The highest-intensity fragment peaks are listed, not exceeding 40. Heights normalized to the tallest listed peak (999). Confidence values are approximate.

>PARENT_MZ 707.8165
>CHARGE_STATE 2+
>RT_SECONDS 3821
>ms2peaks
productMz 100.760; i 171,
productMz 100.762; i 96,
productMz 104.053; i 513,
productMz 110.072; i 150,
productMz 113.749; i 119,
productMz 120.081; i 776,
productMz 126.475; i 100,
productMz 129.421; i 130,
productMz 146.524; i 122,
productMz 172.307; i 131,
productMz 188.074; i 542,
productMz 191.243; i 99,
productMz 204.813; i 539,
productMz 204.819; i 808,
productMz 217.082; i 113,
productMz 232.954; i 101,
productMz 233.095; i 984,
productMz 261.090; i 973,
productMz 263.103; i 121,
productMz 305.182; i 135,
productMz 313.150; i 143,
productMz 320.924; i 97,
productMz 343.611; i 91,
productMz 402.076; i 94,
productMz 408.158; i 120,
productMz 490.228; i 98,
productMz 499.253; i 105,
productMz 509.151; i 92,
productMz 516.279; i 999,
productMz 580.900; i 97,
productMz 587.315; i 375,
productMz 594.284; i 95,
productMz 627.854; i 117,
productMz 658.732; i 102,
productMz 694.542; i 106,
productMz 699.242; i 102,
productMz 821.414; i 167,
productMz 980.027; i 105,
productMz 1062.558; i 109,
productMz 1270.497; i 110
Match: MEFDASFAPNTGK - 99%
Modified residues: none
Elemental formula: C62H91N15O21S
Monoisotopic mass: 1413.6235 Da
Matched intensity: 54%
Cleavages seen: 6 of 12
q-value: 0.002
Neutral mass: 1413.618 Da
Order not fixed by the main ion series: M1-E2, D4-A5, S6-F7, P9-N10, T11-K13
Interpreted peaks: imm M = 104.053, imm F = 120.081, a2 = 233.095, b2 = 261.090, int. FD = 263.103, y3 = 305.182, int. PNT = 313.150, b3 = 408.158, y5-NH3 = 499.253, y5 = 516.279, y6 = 587.315, y8 = 821.414

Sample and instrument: Peptides were generated by digestion with trypsin. Source instrument: Q Exactive.